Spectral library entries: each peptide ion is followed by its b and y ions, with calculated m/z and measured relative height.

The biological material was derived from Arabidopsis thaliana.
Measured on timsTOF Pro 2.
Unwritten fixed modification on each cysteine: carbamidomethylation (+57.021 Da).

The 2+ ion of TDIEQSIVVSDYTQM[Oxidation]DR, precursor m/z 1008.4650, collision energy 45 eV
330.166 100 b3
587.267 29 b5
674.299 41 b6
787.383 36 b7
829.351 33 y6
886.452 37 b8
944.378 38 y7
985.520 4 b9
1031.410 56 y8
1130.478 35 y9
1229.547 26 y10

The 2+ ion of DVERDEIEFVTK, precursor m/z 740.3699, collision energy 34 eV
248.160 79 y2
347.229 97 y3
494.297 57 y4
615.273 40 b5
744.316 83 b6
857.400 63 b7
986.443 79 b8
1133.511 45 b9
1232.579 100 b10
1333.627 34 b11

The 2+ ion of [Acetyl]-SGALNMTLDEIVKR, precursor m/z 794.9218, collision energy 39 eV
258.108 100 b3
371.193 95 b4
485.235 93 b5
616.276 54 b6
717.324 28 b7
759.436 51 y6
872.520 60 y7
973.568 63 y8
1218.651 13 y10

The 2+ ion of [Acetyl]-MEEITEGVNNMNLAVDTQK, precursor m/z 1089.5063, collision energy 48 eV
303.101 63 b2
376.219 100 y3
432.144 92 b3
491.246 56 y4
545.228 64 b4
590.314 48 y5
646.275 37 b5
661.352 52 y6
774.436 35 y7
775.318 35 b6
832.339 45 b7
888.479 17 y8
1019.519 46 y9
1159.494 39 b10
1247.605 47 y11
1403.695 67 y13

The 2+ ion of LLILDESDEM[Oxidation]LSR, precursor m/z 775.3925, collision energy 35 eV
697.413 85 b6
766.340 100 y6
784.445 86 b7
853.372 9 y7
1097.442 57 y9
1210.526 72 y10
1323.610 9 y11